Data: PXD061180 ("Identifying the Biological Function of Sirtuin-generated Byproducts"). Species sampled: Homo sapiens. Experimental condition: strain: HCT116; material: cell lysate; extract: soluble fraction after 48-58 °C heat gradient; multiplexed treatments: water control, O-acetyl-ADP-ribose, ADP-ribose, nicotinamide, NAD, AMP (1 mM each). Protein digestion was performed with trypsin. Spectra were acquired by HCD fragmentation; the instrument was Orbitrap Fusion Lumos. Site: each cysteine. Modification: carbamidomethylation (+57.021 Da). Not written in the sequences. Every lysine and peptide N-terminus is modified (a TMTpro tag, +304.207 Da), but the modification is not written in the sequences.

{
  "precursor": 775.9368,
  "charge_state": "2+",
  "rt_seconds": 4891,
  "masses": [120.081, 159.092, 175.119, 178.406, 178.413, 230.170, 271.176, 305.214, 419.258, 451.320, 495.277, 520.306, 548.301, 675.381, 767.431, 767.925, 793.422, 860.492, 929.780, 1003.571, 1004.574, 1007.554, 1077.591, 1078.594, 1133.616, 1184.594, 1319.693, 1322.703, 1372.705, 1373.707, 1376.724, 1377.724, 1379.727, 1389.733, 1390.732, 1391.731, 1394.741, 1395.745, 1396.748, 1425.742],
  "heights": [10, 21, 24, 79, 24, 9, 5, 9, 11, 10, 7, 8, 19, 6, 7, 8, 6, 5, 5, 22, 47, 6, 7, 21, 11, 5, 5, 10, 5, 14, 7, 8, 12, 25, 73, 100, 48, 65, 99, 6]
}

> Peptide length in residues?
Length: 10 residues.

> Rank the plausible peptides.
NEPLTFAWLR (very strong, 99%)

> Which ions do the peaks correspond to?
y1 at 175.119; y8 at 1003.571; imm W at 159.092; b2 at 548.301; b1 at 419.258; imm F at 120.081; tag ion at 305.214; a2 at 520.306; b7 at 1077.591; y2-NH3 at 271.176

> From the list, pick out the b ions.
b1, b2 and b7.

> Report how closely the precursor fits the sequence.
m/z (calc) = 775.9362; error = +0.8 ppm.